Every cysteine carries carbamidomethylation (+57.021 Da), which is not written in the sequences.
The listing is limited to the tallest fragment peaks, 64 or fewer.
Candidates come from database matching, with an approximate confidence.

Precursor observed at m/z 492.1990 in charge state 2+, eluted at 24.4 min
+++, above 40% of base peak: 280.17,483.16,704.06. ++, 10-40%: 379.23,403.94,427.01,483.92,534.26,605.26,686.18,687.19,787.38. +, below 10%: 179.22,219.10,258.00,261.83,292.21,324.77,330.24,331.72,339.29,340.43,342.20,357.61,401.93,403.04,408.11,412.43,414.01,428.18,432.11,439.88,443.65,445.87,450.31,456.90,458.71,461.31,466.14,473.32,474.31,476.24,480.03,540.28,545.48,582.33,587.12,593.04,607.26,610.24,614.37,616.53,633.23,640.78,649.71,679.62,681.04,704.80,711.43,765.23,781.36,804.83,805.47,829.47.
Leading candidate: SANTCAVTC
Reliability: confident
PTMs: only the fixed ones; Elemental formula: C36H62N12O16S2; Monoisotopic mass: 982.3848 Da; Bonds covered: 6 of 8; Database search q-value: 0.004; Protein match: Spider venom protein (NPIL_275751, A0A8X6U5C5); Species: Nephila pilipes; Specificity: one end was not made by the enzyme; Stretches of unproven order: S1-N3
Identified fragments:
m/z 179.22: y1
m/z 280.17: y2
m/z 379.23: y3
m/z 450.31: y4
m/z 483.16: p-H2O++
m/z 534.26: b5
m/z 605.26: b6
m/z 610.24: y5
m/z 711.43: y6
m/z 787.38: b8-H2O
m/z 805.47: b8

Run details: The sample originates from Nephila pilipes. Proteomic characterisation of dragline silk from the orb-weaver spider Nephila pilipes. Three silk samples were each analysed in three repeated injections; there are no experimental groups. The sample: material: dragline silk. Protein cleavage by trypsin. The instrument in this experiment was LTQ Orbitrap. Fragments were measured at unit resolution, so match them within 0.5 m/z.